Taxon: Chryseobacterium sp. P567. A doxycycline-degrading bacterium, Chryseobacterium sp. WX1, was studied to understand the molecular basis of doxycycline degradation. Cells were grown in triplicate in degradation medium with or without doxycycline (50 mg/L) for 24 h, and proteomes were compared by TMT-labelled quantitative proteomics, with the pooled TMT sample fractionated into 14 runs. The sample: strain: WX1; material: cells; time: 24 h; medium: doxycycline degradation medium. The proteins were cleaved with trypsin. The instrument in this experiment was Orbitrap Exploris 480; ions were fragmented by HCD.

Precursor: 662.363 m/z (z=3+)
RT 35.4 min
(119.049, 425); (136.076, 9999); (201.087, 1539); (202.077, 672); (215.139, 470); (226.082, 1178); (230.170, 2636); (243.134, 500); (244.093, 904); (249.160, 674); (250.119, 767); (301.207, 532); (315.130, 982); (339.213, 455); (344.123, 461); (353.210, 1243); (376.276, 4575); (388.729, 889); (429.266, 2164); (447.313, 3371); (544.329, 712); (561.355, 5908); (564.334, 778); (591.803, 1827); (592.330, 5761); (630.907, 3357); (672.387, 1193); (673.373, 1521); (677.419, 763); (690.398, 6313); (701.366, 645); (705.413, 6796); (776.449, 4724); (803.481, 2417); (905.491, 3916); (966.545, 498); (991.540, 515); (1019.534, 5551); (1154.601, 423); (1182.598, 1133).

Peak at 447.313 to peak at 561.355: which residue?
The peaks are 114.042 apart, matching asparagine (N) with residue mass 114.043.

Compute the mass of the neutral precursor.
A neutral mass of 1984.067 Da follows from (m/z − 1.00728) × 3.

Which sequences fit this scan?
[TMT6plex]-AQYIAENYLENAK[TMT6plex]
Estimated confidence: almost certain, 99%

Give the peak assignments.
{"Y immonium": 136.076, "int. AE": 201.087, "int. LE-CO": 215.139, "int. EN-H2O": 226.082, "cleaved tag": 230.170, "int. LE": 243.134, "int. EN": 244.093, "b1": 301.207, "int. AEN": 315.130, "y1": 376.276, "b2": 429.266, "y2": 447.313, "y3-NH3": 544.329, "y3": 561.355, "a3": 564.334, "b3": 592.330, "y4-H2O": 672.387, "y4-NH3": 673.373, "a4": 677.419, "y4": 690.398, "b4": 705.413, "b5": 776.449, "y5": 803.481, "b6": 905.491, "y6": 966.545, "a7": 991.540, "b7": 1019.534, "a8": 1154.601, "b8": 1182.598}

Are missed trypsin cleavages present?
None were missed.

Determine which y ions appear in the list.
y1, y2, y3, y4, y5 and y6.

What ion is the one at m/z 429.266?
The ion at m/z 429.266 is b2, corresponding to the first 2 residues (AQ), charge 1+.

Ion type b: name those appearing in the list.
b1, b2, b3, b4, b5, b6, b7 and b8.